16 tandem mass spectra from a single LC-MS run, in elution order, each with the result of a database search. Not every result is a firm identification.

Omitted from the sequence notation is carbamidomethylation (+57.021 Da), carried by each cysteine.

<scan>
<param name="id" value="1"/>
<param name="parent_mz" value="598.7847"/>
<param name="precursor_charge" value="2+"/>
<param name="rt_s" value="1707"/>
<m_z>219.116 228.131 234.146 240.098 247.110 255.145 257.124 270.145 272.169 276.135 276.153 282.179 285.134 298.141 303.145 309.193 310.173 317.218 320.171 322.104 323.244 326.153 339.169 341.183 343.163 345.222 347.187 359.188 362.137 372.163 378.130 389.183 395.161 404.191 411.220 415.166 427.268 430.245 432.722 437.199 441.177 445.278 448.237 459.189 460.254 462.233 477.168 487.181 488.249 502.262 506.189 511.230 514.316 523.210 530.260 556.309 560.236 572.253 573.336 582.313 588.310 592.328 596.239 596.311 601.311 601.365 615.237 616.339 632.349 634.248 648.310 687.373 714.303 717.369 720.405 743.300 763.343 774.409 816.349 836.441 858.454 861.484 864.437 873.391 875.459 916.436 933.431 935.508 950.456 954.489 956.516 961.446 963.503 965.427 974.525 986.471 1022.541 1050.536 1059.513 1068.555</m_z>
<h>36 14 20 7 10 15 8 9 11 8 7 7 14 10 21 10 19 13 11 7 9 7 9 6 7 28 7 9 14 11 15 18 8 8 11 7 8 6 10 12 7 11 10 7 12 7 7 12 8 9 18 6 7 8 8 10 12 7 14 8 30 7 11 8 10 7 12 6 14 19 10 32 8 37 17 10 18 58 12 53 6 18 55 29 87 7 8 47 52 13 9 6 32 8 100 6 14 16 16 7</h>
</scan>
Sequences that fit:
1) M[Oxidation]VDDFQQVAK (90%)
Calculated mass: 1195.5543 Da; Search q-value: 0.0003; Protein: Vacuolar protein sorting-associated protein 45 homolog (VPS45, O49048); Species: Arabidopsis thaliana
Peak annotations: 317.218: y3, 445.278: y4, 573.336: y5, 720.405: y6, 950.456: y8, 247.110: b2, 362.137: b3, 477.168: b4, 427.268: y4-H2O, 556.309: y5-NH3, 933.431: y8-NH3, 298.141: b3-CH4SO, 560.236: b5-CH4SO, 816.349: b7-CH4SO, 219.116: a2

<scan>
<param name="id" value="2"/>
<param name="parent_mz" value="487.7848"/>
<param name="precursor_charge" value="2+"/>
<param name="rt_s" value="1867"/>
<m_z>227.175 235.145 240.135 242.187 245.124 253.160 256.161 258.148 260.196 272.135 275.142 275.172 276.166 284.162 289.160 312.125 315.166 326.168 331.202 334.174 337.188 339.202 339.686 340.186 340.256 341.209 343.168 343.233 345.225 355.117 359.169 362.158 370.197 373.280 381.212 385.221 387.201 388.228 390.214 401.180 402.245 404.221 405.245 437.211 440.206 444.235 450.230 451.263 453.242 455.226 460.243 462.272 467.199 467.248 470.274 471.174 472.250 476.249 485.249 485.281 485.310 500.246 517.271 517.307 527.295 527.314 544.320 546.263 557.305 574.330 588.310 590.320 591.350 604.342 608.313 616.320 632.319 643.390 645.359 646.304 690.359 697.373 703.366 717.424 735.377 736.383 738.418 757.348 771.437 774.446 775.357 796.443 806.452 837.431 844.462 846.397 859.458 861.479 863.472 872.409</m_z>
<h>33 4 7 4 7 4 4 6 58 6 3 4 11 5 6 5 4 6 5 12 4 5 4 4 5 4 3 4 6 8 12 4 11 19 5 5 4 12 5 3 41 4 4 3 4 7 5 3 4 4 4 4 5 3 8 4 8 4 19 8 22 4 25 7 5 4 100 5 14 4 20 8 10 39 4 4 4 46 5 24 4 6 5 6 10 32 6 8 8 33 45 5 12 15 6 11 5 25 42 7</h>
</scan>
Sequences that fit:
1) ISGISIAASR (90%)
Calculated mass: 973.5556 Da; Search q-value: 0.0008
Peak annotations: 404.221: y4, 517.307: y5, 604.342: y6, 717.424: y7, 774.446: y8, 861.479: y9, 258.148: b3, 245.124: y2-NH3, 387.201: y4-NH3, 844.462: y9-NH3, 240.135: b3-H2O

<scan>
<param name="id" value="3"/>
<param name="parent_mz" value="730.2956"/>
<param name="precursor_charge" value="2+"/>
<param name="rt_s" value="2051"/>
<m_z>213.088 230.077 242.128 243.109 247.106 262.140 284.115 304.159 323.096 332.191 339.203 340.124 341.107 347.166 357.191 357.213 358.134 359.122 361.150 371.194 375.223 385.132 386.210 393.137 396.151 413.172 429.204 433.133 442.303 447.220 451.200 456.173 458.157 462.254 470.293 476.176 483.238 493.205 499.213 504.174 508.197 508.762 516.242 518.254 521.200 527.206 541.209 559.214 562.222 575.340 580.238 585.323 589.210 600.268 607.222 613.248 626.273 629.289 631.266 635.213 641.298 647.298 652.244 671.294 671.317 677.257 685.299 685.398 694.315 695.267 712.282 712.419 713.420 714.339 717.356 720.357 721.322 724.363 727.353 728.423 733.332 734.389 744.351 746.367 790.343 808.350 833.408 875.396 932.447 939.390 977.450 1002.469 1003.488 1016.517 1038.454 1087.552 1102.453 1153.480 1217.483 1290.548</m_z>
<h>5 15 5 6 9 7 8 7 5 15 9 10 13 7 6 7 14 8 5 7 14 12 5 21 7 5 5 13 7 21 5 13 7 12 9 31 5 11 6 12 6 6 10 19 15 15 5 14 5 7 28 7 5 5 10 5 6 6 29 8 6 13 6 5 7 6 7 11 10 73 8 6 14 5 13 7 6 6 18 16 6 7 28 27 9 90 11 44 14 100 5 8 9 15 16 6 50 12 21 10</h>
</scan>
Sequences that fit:
1) GANDYMLDEM[Oxidation]ER (99%)
Calculated mass: 1458.5755 Da; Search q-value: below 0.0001
Peak annotations: 304.159: y2, 451.200: y3, 580.238: y4, 695.267: y5, 808.350: y6, 939.390: y7, 1102.453: y8, 1217.483: y9, 243.109: b3, 358.134: b4, 521.200: b5, 652.244: b6, 516.242: y4-CH4SO, 631.266: y5-CH4SO, 677.257: y5-H2O, 744.351: y6-CH4SO, 790.343: y6-H2O, 875.396: y7-CH4SO, 1038.454: y8-CH4SO, 1153.480: y9-CH4SO, 340.124: b4-H2O, 341.107: b4-NH3, 504.174: b5-NH3, 635.213: b6-NH3, 493.205: a5, 393.137: int(NDY)

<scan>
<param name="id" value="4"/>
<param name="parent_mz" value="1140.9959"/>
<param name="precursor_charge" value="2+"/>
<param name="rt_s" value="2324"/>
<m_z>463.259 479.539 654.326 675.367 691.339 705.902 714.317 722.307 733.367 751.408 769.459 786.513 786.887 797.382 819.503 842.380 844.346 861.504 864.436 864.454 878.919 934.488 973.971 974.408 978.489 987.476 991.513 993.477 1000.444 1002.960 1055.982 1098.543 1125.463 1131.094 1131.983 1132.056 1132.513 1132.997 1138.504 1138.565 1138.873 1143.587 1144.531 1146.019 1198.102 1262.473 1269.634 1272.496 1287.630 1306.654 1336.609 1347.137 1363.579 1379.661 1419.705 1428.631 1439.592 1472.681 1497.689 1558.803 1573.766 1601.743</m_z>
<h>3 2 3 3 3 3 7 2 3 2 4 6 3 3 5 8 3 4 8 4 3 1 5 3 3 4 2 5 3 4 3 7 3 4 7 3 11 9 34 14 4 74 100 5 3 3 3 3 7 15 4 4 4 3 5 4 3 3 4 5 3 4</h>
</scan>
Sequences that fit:
1) IGYGNSFAAQEEGDQAM[Oxidation]SAYR (90%)
Calculated mass: 2279.9753 Da; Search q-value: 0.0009
Peak annotations: 714.317: y6, 842.380: y7, 1272.496: y11, 974.408: y18++, 1138.504: b11, 1439.592: b14, 1125.463: y10-H2O, 722.307: b7-NH3, 1131.983: parent-H2O++

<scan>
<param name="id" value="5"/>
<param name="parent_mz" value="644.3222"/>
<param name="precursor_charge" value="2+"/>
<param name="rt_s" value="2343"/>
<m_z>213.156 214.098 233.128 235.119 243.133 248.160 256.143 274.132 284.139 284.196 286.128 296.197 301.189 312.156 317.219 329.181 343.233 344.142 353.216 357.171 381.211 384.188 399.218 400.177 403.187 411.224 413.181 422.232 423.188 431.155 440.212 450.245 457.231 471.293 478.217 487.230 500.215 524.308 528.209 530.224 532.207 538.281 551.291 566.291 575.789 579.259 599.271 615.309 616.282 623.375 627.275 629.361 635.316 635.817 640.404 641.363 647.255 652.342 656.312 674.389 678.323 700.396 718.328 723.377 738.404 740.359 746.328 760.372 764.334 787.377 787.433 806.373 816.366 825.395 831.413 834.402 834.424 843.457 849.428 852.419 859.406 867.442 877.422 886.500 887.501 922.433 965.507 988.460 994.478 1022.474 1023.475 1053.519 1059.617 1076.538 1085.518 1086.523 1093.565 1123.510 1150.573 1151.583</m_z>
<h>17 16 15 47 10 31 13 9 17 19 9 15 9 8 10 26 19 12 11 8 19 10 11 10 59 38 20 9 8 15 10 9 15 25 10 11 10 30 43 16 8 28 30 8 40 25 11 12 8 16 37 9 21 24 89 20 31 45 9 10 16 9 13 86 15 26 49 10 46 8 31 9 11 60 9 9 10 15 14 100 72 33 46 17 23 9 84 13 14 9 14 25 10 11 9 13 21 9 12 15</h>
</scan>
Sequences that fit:
1) HPWEDVLYTK (99%)
Calculated mass: 1286.6295 Da; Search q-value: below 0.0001
Peak annotations: 248.160: y2, 411.224: y3, 524.308: y4, 623.375: y5, 738.404: y6, 867.442: y7, 1053.519: y8, 1150.573: y9, 575.789: y9++, 235.119: b2, 764.334: b6, 877.422: b7, 849.428: y7-H2O, 403.187: b3-H2O, 647.255: b5-H2O, 746.328: b6-H2O, 859.406: b7-H2O, 1022.474: b8-H2O, 1123.510: b9-H2O, 635.316: parent-H2O++, 635.817: parent-NH3++, 344.142: int(EDV), 413.181: int(PWE), 431.155: int(WED), 457.231: int(EDVL), 528.209: int(PWED), 530.224: int(WEDV), 627.275: int(PWEDV), 740.359: int(PWEDVL), 1151.583: y9 isotope

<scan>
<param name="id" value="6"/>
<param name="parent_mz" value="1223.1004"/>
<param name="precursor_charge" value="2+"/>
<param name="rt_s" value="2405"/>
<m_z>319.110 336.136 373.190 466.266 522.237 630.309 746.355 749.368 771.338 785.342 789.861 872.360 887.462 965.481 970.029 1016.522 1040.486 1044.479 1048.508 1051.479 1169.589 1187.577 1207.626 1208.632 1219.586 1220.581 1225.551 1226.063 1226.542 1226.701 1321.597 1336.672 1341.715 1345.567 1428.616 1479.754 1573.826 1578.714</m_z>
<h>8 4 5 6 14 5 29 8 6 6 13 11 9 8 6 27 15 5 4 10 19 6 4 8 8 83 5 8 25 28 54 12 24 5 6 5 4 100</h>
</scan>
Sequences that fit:
1) THEAASSTSPVVSTLVEGGATCVGK (60%)
Peak annotations: 749.368: y8, 1573.826: y16, 785.342: b8, 872.360: b9

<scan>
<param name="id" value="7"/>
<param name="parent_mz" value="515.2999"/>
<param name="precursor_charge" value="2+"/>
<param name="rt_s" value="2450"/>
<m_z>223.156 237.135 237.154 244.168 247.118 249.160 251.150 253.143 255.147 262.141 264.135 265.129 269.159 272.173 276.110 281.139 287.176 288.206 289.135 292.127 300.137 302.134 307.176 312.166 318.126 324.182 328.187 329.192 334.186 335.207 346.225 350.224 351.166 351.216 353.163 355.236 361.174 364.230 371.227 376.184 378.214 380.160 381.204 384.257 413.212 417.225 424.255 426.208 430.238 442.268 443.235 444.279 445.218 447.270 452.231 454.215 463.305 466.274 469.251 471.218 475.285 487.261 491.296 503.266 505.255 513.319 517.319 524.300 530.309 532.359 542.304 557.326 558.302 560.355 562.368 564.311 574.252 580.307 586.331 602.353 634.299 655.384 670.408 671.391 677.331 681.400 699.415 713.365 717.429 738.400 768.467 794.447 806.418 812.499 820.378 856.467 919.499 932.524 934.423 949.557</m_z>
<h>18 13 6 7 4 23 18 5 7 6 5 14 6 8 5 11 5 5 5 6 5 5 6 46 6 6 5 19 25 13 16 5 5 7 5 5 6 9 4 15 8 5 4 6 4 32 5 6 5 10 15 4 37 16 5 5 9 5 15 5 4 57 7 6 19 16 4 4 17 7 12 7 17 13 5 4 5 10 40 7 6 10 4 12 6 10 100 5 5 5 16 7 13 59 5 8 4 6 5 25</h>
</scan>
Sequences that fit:
1) VSIQLLGGDK (90%)
Calculated mass: 1028.5866 Da; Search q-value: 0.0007
Peak annotations: 262.141: y2, 376.184: y4, 602.353: y6, 768.467: b8, 302.134: y3-NH3, 524.300: b5-NH3

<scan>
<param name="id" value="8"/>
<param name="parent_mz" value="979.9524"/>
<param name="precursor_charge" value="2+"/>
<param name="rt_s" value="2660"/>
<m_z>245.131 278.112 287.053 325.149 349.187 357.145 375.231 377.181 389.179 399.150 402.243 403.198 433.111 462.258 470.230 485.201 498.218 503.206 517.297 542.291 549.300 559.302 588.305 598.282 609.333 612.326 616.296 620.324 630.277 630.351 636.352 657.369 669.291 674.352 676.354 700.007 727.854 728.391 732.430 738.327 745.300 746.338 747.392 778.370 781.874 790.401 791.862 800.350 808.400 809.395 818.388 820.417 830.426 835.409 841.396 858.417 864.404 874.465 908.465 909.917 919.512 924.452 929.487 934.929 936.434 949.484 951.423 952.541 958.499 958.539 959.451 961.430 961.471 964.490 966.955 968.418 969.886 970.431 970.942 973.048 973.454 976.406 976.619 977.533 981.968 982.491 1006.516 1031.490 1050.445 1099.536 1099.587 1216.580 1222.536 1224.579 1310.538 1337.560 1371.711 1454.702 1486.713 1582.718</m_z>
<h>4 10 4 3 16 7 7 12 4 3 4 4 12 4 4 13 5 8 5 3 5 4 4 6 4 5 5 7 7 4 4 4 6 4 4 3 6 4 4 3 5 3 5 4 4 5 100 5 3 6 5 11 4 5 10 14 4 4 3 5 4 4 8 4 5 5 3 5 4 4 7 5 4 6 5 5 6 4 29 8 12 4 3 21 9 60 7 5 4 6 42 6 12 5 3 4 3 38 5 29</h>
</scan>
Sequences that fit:
1) GGYVPSGDM[Oxidation]QSMIASSLSR (50%)
2) GGYVPSGDMQSM[Oxidation]IASSLSR (40%)
Peak annotations (best match): 375.231: y3, 462.258: y4, 549.300: y5, 620.324: y6, 1582.718: y15, 791.862: y15++, 841.396: y16++, 951.423: y18++, 278.112: b3, 377.181: b4, 809.395: y16-CH4SO++, 349.187: a4, 970.942: parent-H2O++, 403.198: int(SMIA)
Probably mixed in: ESASQPAENNPAMDLINR (2+), giving 402.243: y3, 503.206: b5, 630.351: y5, 929.487: y8, 1454.702: y13

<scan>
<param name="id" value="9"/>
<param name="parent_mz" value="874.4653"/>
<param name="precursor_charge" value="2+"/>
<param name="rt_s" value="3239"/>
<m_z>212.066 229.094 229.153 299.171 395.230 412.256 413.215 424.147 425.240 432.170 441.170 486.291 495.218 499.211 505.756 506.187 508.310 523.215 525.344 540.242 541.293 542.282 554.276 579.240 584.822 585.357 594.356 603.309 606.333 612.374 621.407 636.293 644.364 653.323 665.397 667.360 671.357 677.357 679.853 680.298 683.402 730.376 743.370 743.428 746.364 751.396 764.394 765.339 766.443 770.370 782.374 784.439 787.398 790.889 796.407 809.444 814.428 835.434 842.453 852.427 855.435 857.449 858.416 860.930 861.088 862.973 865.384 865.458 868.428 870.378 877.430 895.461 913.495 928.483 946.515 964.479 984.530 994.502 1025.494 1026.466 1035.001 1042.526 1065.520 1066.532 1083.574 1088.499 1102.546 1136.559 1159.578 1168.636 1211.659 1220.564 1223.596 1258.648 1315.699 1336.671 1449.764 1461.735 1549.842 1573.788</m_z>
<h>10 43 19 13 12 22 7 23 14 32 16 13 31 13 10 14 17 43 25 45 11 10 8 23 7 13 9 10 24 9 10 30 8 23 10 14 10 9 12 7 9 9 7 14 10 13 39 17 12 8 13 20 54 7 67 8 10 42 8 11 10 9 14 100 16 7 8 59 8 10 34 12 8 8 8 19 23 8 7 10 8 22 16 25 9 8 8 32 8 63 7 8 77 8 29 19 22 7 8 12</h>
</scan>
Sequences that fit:
1) QAVLLSATEASEM[Oxidation]ILR (99%)
Calculated mass: 1746.9186 Da; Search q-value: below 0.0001; Protein: T-complex protein 1 subunit beta (CCT2, Q940P8); Species: Arabidopsis thaliana
Peak annotations: 677.357: y5, 764.394: y6, 835.434: y7, 964.479: y8, 1065.520: y9, 1136.559: y10, 1223.596: y11, 1336.671: y12, 1449.764: y13, 299.171: b3, 412.256: b4, 525.344: b5, 612.374: b6, 683.402: b7, 913.495: b9, 984.530: b10, 1573.788: b15, 395.230: b4-NH3, 508.310: b5-NH3, 594.356: b6-H2O, 665.397: b7-H2O, 766.443: b8-H2O, 865.458: parent-H2O++

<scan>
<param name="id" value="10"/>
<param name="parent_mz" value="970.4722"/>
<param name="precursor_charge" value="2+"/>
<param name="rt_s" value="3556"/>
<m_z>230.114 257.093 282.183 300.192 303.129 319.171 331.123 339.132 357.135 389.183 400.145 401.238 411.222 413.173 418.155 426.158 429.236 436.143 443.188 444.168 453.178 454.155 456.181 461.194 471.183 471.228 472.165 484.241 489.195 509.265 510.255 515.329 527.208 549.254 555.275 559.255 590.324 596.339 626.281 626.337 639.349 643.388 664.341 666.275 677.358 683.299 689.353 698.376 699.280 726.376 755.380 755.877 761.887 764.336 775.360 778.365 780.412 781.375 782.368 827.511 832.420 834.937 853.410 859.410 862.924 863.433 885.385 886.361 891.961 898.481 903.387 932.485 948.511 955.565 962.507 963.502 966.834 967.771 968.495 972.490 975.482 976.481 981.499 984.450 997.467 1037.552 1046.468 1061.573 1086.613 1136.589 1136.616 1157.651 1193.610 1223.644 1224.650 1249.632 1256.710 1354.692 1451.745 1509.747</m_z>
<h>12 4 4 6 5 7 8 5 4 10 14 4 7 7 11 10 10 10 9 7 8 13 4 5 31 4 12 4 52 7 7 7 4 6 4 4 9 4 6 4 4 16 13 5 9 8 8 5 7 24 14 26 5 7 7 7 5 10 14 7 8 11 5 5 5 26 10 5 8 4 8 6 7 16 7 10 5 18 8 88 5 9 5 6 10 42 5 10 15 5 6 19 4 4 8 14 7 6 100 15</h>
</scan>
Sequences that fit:
1) TDNSAPMSVGSIYEEVIK (90%)
Calculated mass: 1938.9245 Da; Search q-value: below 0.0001
Peak annotations: 780.412: y6, 1037.552: y9, 1136.616: y10, 1223.644: y11, 1354.692: y12, 1451.745: y13, 726.376: y13++, 761.887: y14++, 331.123: b3, 418.155: b4, 489.195: b5, 903.387: b9, 962.507: y8-H2O, 963.502: y8-NH3, 400.145: b4-H2O, 471.183: b5-H2O, 472.165: b5-NH3, 699.280: b7-H2O, 885.385: b9-H2O, 886.361: b9-NH3, 303.129: a3, 559.255: int(PMSVGS)

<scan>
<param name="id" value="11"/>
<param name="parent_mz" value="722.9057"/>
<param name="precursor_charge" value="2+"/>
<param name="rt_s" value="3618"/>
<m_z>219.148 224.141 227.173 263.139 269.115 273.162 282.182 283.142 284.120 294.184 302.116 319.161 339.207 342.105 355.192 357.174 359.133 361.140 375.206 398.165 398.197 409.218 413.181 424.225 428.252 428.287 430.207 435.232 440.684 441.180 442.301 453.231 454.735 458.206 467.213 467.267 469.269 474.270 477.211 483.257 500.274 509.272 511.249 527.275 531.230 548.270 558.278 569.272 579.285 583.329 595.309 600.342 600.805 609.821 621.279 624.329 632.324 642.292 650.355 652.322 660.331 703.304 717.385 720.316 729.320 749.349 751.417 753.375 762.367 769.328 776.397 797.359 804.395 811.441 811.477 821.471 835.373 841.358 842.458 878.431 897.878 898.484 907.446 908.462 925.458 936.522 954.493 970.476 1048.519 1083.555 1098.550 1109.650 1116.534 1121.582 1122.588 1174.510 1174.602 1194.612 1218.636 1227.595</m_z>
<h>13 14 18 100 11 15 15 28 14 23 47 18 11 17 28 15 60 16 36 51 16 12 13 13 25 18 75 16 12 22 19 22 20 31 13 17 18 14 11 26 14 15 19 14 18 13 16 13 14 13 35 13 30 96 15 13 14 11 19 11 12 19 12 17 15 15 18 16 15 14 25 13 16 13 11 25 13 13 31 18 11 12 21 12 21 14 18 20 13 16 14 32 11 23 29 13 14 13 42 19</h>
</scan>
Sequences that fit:
1) IIPGQDIIETAFK (99%)
Calculated mass: 1443.7973 Da; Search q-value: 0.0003
Peak annotations: 294.184: y2, 595.309: y5, 821.471: y7, 936.522: y8, 1121.582: y10, 1218.636: y11, 609.821: y11++, 227.173: b2, 624.329: b6, 600.805: y11-H2O++, 1122.588: y10 isotope

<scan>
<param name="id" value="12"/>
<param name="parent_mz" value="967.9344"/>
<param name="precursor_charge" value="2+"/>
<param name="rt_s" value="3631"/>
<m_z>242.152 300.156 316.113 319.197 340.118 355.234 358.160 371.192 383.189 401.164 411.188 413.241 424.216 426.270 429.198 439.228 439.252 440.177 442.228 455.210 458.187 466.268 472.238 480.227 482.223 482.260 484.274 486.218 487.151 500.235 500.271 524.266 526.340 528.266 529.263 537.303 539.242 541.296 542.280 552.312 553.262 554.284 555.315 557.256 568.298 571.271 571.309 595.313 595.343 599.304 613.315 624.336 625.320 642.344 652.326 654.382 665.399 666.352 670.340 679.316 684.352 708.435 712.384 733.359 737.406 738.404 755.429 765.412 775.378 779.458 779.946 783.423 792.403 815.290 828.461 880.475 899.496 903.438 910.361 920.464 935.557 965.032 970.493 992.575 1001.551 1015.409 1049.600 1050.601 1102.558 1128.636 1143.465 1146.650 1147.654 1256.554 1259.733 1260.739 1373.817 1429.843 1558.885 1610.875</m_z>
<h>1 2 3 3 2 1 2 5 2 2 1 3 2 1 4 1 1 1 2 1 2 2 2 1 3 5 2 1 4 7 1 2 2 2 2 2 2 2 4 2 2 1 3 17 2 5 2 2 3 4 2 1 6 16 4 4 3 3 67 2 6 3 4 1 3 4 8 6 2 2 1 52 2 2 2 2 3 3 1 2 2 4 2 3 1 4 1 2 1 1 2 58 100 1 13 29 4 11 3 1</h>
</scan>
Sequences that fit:
1) FFANQALQSIDNVM[Oxidation]M[Oxidation]SS (90%)
Calculated mass: 1933.8550 Da; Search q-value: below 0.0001
Peak annotations: 340.118: y3, 487.151: y4, 815.290: y7, 1015.409: y9, 1143.465: y10, 1256.554: y11, 480.227: b4, 679.316: b6, 792.403: b7, 920.464: b8, 910.361: y8-H2O, 775.378: b7-NH3, 903.438: b8-NH3, 1102.558: b10-H2O

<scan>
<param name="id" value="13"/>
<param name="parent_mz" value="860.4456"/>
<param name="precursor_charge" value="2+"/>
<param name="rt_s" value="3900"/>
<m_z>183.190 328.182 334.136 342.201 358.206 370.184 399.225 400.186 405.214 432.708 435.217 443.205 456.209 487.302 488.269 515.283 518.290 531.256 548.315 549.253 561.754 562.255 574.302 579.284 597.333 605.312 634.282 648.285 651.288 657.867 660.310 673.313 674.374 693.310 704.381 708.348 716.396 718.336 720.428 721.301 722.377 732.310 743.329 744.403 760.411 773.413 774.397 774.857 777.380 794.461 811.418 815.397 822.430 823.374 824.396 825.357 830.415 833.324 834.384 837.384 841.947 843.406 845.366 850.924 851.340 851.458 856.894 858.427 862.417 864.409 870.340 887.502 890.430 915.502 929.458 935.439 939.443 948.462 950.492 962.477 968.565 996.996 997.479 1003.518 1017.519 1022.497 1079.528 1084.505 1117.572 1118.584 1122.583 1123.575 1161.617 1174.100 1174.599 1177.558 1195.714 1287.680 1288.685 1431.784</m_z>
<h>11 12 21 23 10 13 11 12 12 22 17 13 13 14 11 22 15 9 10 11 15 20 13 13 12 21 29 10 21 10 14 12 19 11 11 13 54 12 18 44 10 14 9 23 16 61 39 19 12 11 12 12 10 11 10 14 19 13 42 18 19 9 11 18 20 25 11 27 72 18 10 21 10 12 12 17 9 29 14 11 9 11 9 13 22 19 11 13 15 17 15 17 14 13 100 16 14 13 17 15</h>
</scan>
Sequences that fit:
1) GFEVIGGLIIGDSDAEK (99%)
Calculated mass: 1718.8727 Da; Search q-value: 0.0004
Peak annotations: 549.253: y5, 721.301: y7, 834.384: y8, 1117.572: y11, 1174.599: y12, 1287.680: y13, 334.136: b3, 773.413: b8, 929.458: y9-H2O, 579.284: y12-NH3++, 1118.584: y11 isotope, 1288.685: y13 isotope

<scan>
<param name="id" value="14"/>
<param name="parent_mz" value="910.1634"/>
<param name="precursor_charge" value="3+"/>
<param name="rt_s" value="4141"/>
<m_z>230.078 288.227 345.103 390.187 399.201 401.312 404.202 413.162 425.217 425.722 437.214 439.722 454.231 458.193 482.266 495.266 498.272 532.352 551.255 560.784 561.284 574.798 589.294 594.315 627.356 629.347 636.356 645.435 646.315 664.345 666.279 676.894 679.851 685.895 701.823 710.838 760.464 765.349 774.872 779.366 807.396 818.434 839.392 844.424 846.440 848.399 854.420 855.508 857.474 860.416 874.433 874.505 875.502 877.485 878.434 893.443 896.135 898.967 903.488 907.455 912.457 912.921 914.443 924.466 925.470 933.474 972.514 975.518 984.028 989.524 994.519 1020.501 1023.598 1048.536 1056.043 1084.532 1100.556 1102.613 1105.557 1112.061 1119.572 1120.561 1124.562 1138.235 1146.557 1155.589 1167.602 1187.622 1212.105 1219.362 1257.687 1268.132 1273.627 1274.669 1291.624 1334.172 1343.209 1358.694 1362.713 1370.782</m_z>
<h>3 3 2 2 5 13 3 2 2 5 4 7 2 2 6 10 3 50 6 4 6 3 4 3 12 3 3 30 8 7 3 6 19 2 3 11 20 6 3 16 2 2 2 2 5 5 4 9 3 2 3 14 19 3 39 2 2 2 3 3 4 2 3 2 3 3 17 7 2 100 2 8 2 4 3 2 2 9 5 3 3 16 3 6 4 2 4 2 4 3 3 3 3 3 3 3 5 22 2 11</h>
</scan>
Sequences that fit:
1) AGIFKPQIPAFTVPQLSEAMDVLQK (90%)
Calculated mass: 2727.4670 Da; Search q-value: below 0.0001
Peak annotations: 933.474: y8, 1020.501: y9, 1358.694: y12, 679.851: y12++, 855.508: b8, 1023.598: b10, 636.356: b12++, 1370.782: b13, 685.895: b13++, 627.356: b12-H2O++, 676.894: b13-H2O++

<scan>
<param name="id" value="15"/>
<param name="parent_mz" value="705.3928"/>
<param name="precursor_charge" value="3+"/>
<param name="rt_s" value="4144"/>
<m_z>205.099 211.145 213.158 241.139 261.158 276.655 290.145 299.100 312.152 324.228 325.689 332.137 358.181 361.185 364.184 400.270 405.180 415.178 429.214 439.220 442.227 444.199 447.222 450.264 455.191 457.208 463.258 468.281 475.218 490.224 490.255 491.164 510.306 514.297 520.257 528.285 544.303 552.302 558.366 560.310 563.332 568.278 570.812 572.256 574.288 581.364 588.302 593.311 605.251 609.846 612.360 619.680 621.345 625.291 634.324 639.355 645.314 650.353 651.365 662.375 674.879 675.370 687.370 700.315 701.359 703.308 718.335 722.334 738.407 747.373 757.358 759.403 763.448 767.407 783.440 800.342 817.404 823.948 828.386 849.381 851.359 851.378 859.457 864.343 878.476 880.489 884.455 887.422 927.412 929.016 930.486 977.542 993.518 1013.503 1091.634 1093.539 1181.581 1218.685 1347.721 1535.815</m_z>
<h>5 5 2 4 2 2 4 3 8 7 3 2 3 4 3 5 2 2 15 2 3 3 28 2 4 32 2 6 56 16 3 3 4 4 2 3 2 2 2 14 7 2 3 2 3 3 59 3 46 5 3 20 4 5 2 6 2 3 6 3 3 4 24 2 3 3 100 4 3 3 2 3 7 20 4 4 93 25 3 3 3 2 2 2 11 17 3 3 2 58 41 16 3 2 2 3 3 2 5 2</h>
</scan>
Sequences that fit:
1) GSIPLLWEQIVDLSYKPR (99%)
Calculated mass: 2113.1572 Da; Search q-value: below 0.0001
Peak annotations: 400.270: y3, 563.332: y4, 650.353: y5, 325.689: y5++, 763.448: y6, 878.476: y7, 977.542: y8, 1218.685: y10, 609.846: y10++, 1347.721: y11, 767.407: y12++, 823.948: y13++, 880.489: y14++, 929.016: y15++, 619.680: y15+++, 468.281: b5, 581.364: b6, 450.264: b5-H2O, 324.228: int(IPL), 364.184: int(LSY), 429.214: int(LWE), 510.306: int(PLLW)

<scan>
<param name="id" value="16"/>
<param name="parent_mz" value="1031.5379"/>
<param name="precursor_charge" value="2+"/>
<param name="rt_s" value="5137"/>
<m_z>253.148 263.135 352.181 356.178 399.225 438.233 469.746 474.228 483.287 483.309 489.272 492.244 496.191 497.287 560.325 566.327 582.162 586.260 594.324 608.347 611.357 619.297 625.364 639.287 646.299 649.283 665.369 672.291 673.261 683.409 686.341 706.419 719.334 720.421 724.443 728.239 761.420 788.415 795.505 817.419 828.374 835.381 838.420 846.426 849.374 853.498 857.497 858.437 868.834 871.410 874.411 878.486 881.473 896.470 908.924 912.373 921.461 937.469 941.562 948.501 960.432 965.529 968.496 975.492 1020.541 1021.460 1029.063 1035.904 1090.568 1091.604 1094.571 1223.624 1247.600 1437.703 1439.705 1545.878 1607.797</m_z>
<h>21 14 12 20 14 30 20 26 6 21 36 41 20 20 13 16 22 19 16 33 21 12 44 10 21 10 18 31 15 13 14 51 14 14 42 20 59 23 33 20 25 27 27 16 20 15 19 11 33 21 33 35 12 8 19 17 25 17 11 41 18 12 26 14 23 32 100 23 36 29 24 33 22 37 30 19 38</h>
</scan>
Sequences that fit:
1) ILGGNGLVDEFWGLVDVMK (90%)
Calculated mass: 2061.0605 Da; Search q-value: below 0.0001
Peak annotations: 492.244: y4, 761.420: y7, 1094.571: y9, 1223.624: y10, 1437.703: y12, 1607.797: y14, 625.364: b7, 724.443: b8, 968.496: b10, 438.233: b5-NH3, 608.347: b7-NH3, 706.419: b8-H2O

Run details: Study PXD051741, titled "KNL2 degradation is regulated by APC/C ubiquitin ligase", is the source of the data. Organism(s): Arabidopsis thaliana. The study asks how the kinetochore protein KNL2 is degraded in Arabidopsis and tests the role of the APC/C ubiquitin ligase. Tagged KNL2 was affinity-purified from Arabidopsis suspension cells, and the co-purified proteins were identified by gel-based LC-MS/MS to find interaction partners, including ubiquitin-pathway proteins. Sample details: extract: IgG bead affinity purification, in-gel tryptic digest. The digest was prepared with trypsin. The mass spectrometer was maXis.